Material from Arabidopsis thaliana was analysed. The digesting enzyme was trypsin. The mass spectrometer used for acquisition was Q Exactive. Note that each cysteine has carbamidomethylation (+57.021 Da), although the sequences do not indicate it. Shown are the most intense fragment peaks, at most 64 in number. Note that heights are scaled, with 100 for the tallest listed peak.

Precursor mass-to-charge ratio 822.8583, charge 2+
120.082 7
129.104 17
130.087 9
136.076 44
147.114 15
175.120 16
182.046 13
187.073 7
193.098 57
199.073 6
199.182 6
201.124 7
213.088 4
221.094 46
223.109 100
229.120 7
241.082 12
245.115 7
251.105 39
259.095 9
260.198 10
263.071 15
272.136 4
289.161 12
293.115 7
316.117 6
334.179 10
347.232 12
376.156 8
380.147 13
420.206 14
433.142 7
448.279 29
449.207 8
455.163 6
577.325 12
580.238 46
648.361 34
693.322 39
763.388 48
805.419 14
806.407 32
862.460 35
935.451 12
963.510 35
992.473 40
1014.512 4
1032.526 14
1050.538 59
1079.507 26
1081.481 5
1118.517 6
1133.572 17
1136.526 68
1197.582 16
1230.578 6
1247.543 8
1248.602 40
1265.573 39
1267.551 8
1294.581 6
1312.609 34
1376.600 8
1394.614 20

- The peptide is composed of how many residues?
  14 residues.

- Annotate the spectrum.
  136.08,immonium Y
175.12,y1
187.07,int EG
223.11,a2
241.08,int EE-H2O
251.11,b2
259.10,int EE
272.14,y2-NH3
289.16,y2
293.12,int YE
316.12,int EEG
380.15,b3
420.21,y3
580.24,y4
693.32,y5
806.41,y6
935.45,y7
992.47,y8
1079.51,y9
1118.52,y10-H2O
1136.53,y10
1265.57,y11
1376.60,y12-H2O
1394.61,y12

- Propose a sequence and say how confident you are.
  SYEEGSGELLCMNR
Estimated confidence: near certain
Competing matches: n/a

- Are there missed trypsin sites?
  There are none.

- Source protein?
  Enoyl-CoA hydratase 2, peroxisomal (ECH2, Q8VYI3), residues 136 to 149 (shared; other genes: 2).

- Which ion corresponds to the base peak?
  The signal at m/z 223.109 is annotated a2: the first 2 residues (SY), charge 1+, minus CO.

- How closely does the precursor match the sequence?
  Computed m/z 822.8533, giving +6.1 ppm error.